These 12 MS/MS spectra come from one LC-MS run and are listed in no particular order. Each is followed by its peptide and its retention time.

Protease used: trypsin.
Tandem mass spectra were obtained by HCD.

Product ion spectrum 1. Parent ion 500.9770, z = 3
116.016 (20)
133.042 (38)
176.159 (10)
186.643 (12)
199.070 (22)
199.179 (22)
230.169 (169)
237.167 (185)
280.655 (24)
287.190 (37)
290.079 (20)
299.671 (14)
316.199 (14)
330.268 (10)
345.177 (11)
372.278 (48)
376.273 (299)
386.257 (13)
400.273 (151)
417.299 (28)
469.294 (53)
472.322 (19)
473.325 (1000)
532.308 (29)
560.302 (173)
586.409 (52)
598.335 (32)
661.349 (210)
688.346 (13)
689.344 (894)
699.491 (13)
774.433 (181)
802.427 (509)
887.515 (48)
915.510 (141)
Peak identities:
m/z 133.042: imm. C(cam)
m/z 230.169: whole tag
m/z 237.167: y2(2+)
m/z 287.190: b1
m/z 290.079: internal-C[Carbamidomethyl]E
m/z 372.278: a2
m/z 376.273: y1
m/z 400.273: b2
m/z 473.325: y2
m/z 532.308: a3
m/z 560.302: b3
m/z 586.409: y3
m/z 661.349: a4
m/z 689.344: b4
m/z 699.491: y4
m/z 774.433: a5
m/z 802.427: b5
m/z 887.515: a6
m/z 915.510: b6
Top candidate: [TMT6plex]-GIC[Carbamidomethyl]ELLIPK[TMT6plex] [99%]
RT (min): 23.4

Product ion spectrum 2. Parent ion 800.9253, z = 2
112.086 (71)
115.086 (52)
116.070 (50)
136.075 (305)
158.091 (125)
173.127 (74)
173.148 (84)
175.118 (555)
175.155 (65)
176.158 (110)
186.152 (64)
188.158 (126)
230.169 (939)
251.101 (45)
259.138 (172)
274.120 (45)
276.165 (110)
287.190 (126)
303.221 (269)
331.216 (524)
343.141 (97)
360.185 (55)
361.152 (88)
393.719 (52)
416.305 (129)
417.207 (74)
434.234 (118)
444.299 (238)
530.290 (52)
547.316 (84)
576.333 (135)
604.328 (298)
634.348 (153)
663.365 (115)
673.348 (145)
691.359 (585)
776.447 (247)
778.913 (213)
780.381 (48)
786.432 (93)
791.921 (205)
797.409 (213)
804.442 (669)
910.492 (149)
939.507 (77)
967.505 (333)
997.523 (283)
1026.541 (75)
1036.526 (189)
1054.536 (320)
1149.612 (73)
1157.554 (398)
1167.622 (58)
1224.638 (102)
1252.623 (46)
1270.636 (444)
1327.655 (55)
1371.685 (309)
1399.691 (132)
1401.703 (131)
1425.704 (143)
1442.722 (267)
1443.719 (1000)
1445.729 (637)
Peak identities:
m/z 112.086: imm. R-NH3
m/z 136.075: imm. Y
m/z 158.091: y1-NH3
m/z 175.118: y1
m/z 230.169: whole tag
m/z 251.101: internal-YS
m/z 259.138: y2-NH3
m/z 274.120: internal-LC[Carbamidomethyl]
m/z 276.165: y2
m/z 303.221: a1
m/z 331.216: b1
m/z 343.141: internal-LC[Carbamidomethyl]S-H2O
m/z 360.185: y3-NH3
m/z 361.152: internal-LC[Carbamidomethyl]S
m/z 416.305: a2
m/z 417.207: y4-NH3
m/z 434.234: y4
m/z 444.299: b2
m/z 530.290: y5-NH3
m/z 547.316: y5
m/z 576.333: a3
m/z 604.328: b3
m/z 634.348: y6
m/z 663.365: a4
m/z 673.348: b4-H2O
m/z 691.359: b4
m/z 776.447: a5
m/z 780.381: y7-NH3
m/z 786.432: b5-H2O
m/z 791.921: prec-H2O(2+)
m/z 797.409: y7
m/z 804.442: b5
m/z 910.492: y8
m/z 939.507: a6
m/z 967.505: b6
m/z 997.523: y9
m/z 1026.541: a7
m/z 1036.526: b7-H2O
m/z 1054.536: b7
m/z 1149.612: b8-H2O
m/z 1157.554: y10
m/z 1167.622: b8
m/z 1224.638: b9
m/z 1252.623: y11-H2O
m/z 1270.636: y11
Top candidate: [TMT6plex]-TLC[Carbamidomethyl]SIYSLGTTR [99%]
RT (min): 19.8

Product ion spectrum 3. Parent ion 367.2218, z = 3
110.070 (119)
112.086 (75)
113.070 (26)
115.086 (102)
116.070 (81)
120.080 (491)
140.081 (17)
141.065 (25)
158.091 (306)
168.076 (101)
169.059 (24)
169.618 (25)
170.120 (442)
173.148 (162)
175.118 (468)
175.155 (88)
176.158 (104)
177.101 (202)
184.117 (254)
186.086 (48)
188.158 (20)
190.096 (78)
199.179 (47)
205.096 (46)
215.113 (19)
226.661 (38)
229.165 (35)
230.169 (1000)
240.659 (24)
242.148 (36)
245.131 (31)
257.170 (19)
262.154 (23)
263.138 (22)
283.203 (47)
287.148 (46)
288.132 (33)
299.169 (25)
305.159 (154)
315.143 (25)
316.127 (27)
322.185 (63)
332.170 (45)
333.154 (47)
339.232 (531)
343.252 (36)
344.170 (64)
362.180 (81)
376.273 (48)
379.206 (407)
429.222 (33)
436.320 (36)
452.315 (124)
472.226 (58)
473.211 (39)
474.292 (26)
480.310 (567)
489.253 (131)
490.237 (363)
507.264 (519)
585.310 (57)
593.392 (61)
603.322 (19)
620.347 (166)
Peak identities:
m/z 110.070: imm. H
m/z 112.086: imm. R-NH3
m/z 120.080: imm. F
m/z 158.091: y1-NH3
m/z 175.118: y1
m/z 177.101: internal-GF-CO
m/z 184.117: b1(2+)
m/z 186.086: internal-QG
m/z 205.096: internal-GF
m/z 230.169: whole tag
m/z 240.659: b2(2+)
m/z 242.148: internal-LQ
m/z 299.169: internal-LQG
m/z 305.159: y2-NH3
m/z 322.185: y2
m/z 333.154: internal-QGF
m/z 339.232: a1
m/z 362.180: y3-NH3
m/z 379.206: y3
m/z 452.315: a2
m/z 480.310: b2
m/z 489.253: y4-H2O
m/z 490.237: y4-NH3
m/z 507.264: y4
m/z 593.392: b3
m/z 603.322: y5-NH3
m/z 620.347: y5
Top candidate: [TMT6plex]-HLLQGFR [99%]
RT (min): 13.0

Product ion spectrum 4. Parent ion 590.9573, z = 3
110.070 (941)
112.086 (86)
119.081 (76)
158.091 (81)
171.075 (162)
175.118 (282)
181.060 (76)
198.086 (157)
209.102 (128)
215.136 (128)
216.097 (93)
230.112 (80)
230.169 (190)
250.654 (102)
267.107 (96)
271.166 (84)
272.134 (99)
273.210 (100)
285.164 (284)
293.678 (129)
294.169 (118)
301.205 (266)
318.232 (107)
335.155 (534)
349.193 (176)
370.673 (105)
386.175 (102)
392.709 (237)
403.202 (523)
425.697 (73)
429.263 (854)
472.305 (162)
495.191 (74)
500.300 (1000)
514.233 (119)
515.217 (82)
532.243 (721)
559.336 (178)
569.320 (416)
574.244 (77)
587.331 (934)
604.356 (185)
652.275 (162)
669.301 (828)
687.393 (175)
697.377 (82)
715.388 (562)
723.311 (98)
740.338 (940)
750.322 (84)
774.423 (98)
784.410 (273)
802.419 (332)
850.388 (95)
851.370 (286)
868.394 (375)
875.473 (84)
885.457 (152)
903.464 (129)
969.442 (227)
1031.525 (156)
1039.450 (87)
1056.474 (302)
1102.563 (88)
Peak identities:
m/z 110.070: imm. H
m/z 112.086: imm. R-NH3
m/z 158.091: y1-NH3
m/z 175.118: y1
m/z 198.086: internal-SQ-H2O
m/z 209.102: internal-AH
m/z 216.097: internal-SQ
m/z 230.112: internal-TQ
m/z 230.169: whole tag
m/z 267.107: internal-HE
m/z 272.134: y2-NH3
m/z 273.210: a1
m/z 301.205: b1
m/z 335.155: y5(2+)
m/z 370.673: y6(2+)
m/z 386.175: y3-NH3
m/z 403.202: y3
m/z 425.697: y7-H2O(2+)
m/z 429.263: b2
m/z 472.305: a3
m/z 495.191: internal-HENN
m/z 500.300: b3
m/z 514.233: y4-H2O
m/z 515.217: y4-NH3
m/z 532.243: y4
m/z 559.336: a4
m/z 569.320: b4-H2O
m/z 587.331: b4
m/z 652.275: y5-NH3
m/z 669.301: y5
m/z 687.393: a5
m/z 697.377: b5-H2O
m/z 715.388: b5
m/z 723.311: y6-NH3
m/z 740.338: y6
m/z 774.423: a6
m/z 784.410: b6-H2O
m/z 802.419: b6
m/z 850.388: y7-H2O
m/z 851.370: y7-NH3
m/z 868.394: y7
m/z 875.473: a7
m/z 885.457: b7-H2O
m/z 903.464: b7
m/z 969.442: y8
m/z 1031.525: b8
m/z 1039.450: y9-NH3
m/z 1056.474: y9
m/z 1102.563: b9
Top candidate: [TMT6plex]-AQASQSTQAHENNR [99%]
RT (min): 6.9

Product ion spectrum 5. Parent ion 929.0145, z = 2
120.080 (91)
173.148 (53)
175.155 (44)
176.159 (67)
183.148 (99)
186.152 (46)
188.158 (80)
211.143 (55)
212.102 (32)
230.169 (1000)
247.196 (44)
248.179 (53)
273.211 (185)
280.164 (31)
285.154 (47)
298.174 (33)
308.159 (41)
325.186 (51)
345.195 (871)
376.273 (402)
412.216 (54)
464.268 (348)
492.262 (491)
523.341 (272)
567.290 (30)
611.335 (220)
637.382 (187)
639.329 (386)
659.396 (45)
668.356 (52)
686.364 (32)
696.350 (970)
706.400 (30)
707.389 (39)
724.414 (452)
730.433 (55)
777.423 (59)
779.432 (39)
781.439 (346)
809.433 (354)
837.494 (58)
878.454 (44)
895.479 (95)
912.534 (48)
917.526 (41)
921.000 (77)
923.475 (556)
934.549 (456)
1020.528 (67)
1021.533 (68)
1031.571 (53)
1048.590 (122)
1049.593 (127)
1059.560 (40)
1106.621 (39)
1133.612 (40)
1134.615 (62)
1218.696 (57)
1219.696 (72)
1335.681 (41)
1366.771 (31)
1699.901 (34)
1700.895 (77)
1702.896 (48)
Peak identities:
m/z 120.080: imm. F
m/z 183.148: internal-PI-CO
m/z 211.143: internal-PI
m/z 212.102: internal-NP
m/z 230.169: whole tag
m/z 280.164: internal-PIS-H2O
m/z 285.154: internal-GIN
m/z 298.174: internal-PIS
m/z 325.186: internal-INP
m/z 345.195: b1
m/z 376.273: y1
m/z 412.216: internal-NPIS
m/z 464.268: a2
m/z 492.262: b2
m/z 523.341: y2
m/z 611.335: a3
m/z 637.382: y3
m/z 639.329: b3
m/z 668.356: a4
m/z 696.350: b4
m/z 706.400: y4-H2O
m/z 707.389: y4-NH3
m/z 724.414: y4
m/z 781.439: a5
m/z 809.433: b5
m/z 837.494: y5
m/z 895.479: a6
m/z 917.526: y6-NH3
m/z 923.475: b6
m/z 934.549: y6
m/z 1020.528: b7
m/z 1021.533: b7 isotope
m/z 1031.571: y7-NH3
m/z 1048.590: y7
m/z 1049.593: y7 isotope
m/z 1133.612: b8
m/z 1218.696: y9
m/z 1219.696: y9 isotope
Top candidate: [TMT6plex]-DFFGINPISNFK[TMT6plex] [99%]
RT (min): 27.5

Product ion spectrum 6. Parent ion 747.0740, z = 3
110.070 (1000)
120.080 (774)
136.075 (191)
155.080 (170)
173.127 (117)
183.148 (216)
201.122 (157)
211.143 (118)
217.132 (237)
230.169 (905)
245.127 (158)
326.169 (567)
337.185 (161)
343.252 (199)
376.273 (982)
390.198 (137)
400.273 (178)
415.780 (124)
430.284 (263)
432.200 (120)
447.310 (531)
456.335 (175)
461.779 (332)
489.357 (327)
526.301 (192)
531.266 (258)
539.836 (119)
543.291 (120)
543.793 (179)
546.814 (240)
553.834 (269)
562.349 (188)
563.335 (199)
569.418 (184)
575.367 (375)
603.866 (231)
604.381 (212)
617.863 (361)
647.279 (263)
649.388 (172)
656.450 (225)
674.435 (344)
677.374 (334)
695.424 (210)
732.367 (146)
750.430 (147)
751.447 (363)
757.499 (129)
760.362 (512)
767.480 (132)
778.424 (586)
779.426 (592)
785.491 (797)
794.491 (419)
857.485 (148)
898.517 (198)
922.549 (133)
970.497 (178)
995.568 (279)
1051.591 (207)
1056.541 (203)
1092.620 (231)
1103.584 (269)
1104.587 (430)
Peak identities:
m/z 136.075: imm. Y
m/z 230.169: whole tag
m/z 326.169: internal-PLD
m/z 376.273: y1
m/z 400.273: b2
m/z 430.284: y2-NH3
m/z 447.310: y2
m/z 563.335: b3
m/z 575.367: y3
m/z 674.435: y4
m/z 677.374: b4
m/z 750.430: a5
m/z 778.424: b5
m/z 779.426: b5 isotope
m/z 1103.584: b8
Top candidate: [TMT6plex]-GIYNTPLDMMSIVQAK[TMT6plex] [99%]
RT (min): 28.2

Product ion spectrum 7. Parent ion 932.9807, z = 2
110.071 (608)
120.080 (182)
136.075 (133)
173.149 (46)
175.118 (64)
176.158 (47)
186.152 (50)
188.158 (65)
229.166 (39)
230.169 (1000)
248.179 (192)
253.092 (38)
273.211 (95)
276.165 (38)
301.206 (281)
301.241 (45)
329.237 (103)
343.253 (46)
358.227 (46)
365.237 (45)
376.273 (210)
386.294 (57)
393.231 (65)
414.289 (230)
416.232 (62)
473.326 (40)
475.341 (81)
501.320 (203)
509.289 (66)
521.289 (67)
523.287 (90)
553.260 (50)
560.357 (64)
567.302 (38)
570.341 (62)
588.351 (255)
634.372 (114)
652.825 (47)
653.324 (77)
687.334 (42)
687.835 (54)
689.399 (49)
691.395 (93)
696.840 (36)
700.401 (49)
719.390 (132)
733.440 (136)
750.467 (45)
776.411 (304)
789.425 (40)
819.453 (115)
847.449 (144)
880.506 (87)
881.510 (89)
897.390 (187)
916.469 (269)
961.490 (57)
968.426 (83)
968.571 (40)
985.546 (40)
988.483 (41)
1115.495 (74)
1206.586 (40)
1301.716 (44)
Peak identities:
m/z 120.080: imm. F
m/z 136.075: imm. Y
m/z 230.169: whole tag
m/z 365.237: a1
m/z 376.273: y1
m/z 393.231: b1
m/z 475.341: y2
m/z 553.260: b2
m/z 733.440: y4-NH3
m/z 750.467: y4
m/z 880.506: y5-NH3
m/z 881.510: y5-NH3 isotope
m/z 897.390: b5
m/z 968.426: b6
m/z 968.571: y6
m/z 1115.495: b7
Top candidate: [TMT6plex]-YC[Carbamidomethyl]TQDAFFQVK[TMT6plex] [99%]
RT (min): 20.9

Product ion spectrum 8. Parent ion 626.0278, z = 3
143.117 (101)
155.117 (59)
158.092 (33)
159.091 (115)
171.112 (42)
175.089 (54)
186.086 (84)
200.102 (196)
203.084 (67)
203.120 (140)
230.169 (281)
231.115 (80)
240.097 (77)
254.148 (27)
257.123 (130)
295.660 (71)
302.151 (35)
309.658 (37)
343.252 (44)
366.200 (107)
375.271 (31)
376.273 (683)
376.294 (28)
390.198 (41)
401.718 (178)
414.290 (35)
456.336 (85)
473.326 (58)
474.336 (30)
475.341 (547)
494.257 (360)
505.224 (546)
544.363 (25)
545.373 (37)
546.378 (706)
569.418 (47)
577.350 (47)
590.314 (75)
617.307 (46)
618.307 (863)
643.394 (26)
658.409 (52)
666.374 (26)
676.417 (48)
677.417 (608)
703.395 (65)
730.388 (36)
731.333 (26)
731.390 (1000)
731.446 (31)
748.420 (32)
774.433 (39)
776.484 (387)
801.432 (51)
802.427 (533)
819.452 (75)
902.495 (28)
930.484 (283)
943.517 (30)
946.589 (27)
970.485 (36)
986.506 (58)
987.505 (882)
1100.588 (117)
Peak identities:
m/z 143.117: internal-GI-CO
m/z 158.092: internal-QG-CO
m/z 171.112: internal-GI
m/z 175.089: internal-MA-CO
m/z 186.086: internal-QG
m/z 200.102: internal-AQ
m/z 203.084: internal-MA
m/z 203.120: internal-VM-CO
m/z 230.169: whole tag
m/z 231.115: internal-VM
m/z 257.123: internal-AQG
m/z 302.151: internal-VMA
m/z 376.273: y1
m/z 390.198: b1
m/z 475.341: y2
m/z 505.224: b2
m/z 546.378: y3
m/z 590.314: a3
m/z 618.307: b3
m/z 677.417: y4
m/z 703.395: a4
m/z 731.390: b4
m/z 774.433: a5
m/z 776.484: y5
m/z 802.427: b5
m/z 902.495: a6
m/z 930.484: b6
m/z 946.589: y7
m/z 970.485: b7-NH3
m/z 987.505: b7
m/z 1100.588: b8
Top candidate: [TMT6plex]-C[Carbamidomethyl]DIIAQGIVMAVK[TMT6plex] [99%]
RT (min): 25.3

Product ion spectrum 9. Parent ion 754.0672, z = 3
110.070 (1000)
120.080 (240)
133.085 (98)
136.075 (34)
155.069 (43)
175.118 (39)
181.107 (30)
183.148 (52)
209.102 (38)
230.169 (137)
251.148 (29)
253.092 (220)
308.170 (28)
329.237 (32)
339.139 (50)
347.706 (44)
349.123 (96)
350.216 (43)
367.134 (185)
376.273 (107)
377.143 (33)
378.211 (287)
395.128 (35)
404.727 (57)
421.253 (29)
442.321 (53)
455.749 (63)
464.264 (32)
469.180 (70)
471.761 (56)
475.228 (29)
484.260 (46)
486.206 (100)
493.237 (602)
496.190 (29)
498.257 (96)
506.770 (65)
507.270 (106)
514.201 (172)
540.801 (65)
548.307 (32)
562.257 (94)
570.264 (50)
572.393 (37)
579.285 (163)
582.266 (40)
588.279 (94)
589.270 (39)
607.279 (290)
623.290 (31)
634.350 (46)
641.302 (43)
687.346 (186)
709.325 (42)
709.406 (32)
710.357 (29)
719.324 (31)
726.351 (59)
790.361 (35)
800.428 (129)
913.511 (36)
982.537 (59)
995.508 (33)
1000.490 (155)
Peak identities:
m/z 110.070: imm. H
m/z 120.080: imm. F
m/z 175.118: y1
m/z 230.169: whole tag
m/z 570.264: b3-H2O
m/z 582.266: y4
m/z 588.279: b3
m/z 687.346: b4
m/z 719.324: y5
m/z 790.361: y6
m/z 800.428: b5
m/z 913.511: b6
m/z 982.537: b7-H2O
m/z 1000.490: y8
Top candidate: [TMT6plex]-QDDVLISFLPLAHMFER [99%]
RT (min): 40.5

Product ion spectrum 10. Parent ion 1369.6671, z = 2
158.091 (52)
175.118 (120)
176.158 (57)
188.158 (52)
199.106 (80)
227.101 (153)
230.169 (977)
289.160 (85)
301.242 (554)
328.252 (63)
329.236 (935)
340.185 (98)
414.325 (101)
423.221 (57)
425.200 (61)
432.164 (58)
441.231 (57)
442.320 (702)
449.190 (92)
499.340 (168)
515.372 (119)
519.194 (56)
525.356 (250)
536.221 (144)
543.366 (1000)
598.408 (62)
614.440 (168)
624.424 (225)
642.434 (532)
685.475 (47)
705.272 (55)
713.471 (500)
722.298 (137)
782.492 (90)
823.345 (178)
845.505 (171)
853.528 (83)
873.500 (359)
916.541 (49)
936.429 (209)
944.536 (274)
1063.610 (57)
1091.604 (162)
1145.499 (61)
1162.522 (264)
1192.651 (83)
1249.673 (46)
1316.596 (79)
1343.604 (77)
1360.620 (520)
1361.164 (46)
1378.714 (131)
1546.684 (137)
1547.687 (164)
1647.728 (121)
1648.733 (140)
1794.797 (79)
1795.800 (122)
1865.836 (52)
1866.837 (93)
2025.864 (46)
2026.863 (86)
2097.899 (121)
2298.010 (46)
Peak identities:
m/z 158.091: y1-NH3
m/z 175.118: y1
m/z 199.106: internal-PT
m/z 227.101: internal-EP
m/z 230.169: whole tag
m/z 289.160: y3
m/z 301.242: a1
m/z 329.236: b1
m/z 340.185: internal-PEI
m/z 414.325: a2
m/z 425.200: internal-EPTP
m/z 432.164: y4-NH3
m/z 441.231: internal-TPEI
m/z 442.320: b2
m/z 449.190: y4
m/z 515.372: a3
m/z 519.194: y5-NH3
m/z 525.356: b3-H2O
m/z 536.221: y5
m/z 543.366: b3
m/z 614.440: a4
m/z 624.424: b4-H2O
m/z 642.434: b4
m/z 685.475: a5
m/z 705.272: y6-NH3
m/z 713.471: b5
m/z 722.298: y6
m/z 823.345: y7
m/z 845.505: a6
m/z 873.500: b6
m/z 916.541: a7
m/z 936.429: y8
m/z 944.536: b7
m/z 1063.610: a8
m/z 1091.604: b8
m/z 1145.499: y10-NH3
m/z 1162.522: y10
m/z 1192.651: b9
m/z 1249.673: b10
m/z 1343.604: y12-NH3
m/z 1360.620: y12
m/z 1361.164: prec-NH3(2+)
m/z 1378.714: b11
m/z 1546.684: y14
m/z 1547.687: y14 isotope
m/z 1647.728: y15
m/z 1648.733: y15 isotope
m/z 1794.797: y16
m/z 1795.800: y16 isotope
m/z 1865.836: y17
m/z 1866.837: y17 isotope
m/z 2025.864: y18
m/z 2026.863: y18 isotope
Top candidate: [TMT6plex]-VLTVAC[Carbamidomethyl]AFTGEPTPEITWSC[Carbamidomethyl]GGR [99%]
RT (min): 26.4

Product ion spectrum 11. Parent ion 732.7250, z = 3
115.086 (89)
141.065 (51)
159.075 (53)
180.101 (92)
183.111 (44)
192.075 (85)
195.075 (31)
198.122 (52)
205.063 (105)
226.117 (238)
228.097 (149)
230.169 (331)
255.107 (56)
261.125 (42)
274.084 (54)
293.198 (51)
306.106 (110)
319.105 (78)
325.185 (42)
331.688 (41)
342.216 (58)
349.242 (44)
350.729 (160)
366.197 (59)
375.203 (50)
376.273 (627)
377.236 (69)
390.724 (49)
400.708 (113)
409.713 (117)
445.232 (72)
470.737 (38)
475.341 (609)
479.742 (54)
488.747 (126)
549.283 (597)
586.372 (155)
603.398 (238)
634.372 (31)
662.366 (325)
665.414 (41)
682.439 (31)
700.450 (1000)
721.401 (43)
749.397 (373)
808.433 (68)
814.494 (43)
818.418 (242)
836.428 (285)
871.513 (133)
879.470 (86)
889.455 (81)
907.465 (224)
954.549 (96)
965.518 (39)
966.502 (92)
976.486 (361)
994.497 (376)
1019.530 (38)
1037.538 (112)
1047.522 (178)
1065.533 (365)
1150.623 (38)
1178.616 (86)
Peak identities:
m/z 141.065: internal-SA-H2O
m/z 159.075: internal-SA
m/z 198.122: internal-PQ-CO
m/z 205.063: internal-M[Oxidation]G
m/z 226.117: internal-PQ
m/z 230.169: whole tag
m/z 261.125: internal-IM[Oxidation]
m/z 319.105: internal-M[Oxidation]GN
m/z 325.185: internal-PQV
m/z 342.216: y4-NH3(2+)
m/z 349.242: a1
m/z 350.729: y4(2+)
m/z 376.273: y1
m/z 377.236: b1
m/z 475.341: y2
m/z 549.283: b3
m/z 586.372: y3-NH3
m/z 603.398: y3
m/z 634.372: a4
m/z 662.366: b4
m/z 682.439: y4-H2O
m/z 700.450: y4
m/z 721.401: a5
m/z 749.397: b5
m/z 808.433: a6
m/z 814.494: y5
m/z 818.418: b6-H2O
m/z 836.428: b6
m/z 871.513: y6
m/z 879.470: a7
m/z 889.455: b7-H2O
m/z 907.465: b7
m/z 954.549: y7-CH4SO
m/z 966.502: a8
m/z 976.486: b8-H2O
m/z 994.497: b8
m/z 1037.538: a9
m/z 1047.522: b9-H2O
m/z 1065.533: b9
m/z 1150.623: a10
m/z 1178.616: b10
Top candidate: [TMT6plex]-FGDLSSASAIM[Oxidation]GNPQVK[TMT6plex] [99%]
RT (min): 19.5

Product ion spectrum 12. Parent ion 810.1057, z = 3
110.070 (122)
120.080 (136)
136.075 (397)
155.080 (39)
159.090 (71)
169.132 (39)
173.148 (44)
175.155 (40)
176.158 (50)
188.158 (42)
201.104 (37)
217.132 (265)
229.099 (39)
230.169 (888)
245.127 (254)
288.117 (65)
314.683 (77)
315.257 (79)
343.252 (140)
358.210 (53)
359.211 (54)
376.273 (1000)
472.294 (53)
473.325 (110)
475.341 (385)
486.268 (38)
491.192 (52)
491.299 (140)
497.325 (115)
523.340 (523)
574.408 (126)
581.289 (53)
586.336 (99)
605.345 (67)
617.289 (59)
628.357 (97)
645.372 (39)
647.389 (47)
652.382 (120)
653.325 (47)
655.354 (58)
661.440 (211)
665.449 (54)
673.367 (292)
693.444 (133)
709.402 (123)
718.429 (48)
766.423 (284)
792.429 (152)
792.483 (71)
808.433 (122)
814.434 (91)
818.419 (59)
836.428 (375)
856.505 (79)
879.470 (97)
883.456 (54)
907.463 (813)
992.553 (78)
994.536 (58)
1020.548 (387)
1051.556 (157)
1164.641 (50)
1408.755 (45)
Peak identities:
m/z 120.080: imm. F
m/z 136.075: imm. Y
m/z 217.132: internal-PF-CO
m/z 230.169: whole tag
m/z 245.127: internal-PF
m/z 358.210: internal-IPF
m/z 359.211: b1
m/z 376.273: y1
m/z 472.294: b2
m/z 475.341: y2
m/z 574.408: y3
m/z 586.336: b3
m/z 617.289: internal-PFLGSD
m/z 645.372: a4
m/z 655.354: b4-H2O
m/z 661.440: y4
m/z 673.367: b4
m/z 792.483: y5
m/z 808.433: a5
m/z 818.419: b5-H2O
m/z 836.428: b5
m/z 879.470: a6
m/z 907.463: b6
m/z 992.553: a7
m/z 994.536: y7
m/z 1020.548: b7
m/z 1051.556: y8
m/z 1164.641: y9
m/z 1408.755: y11
Top candidate: [TMT6plex]-ELNSYAIPFLGSDMSVVK[TMT6plex] [99%]
RT (min): 28.9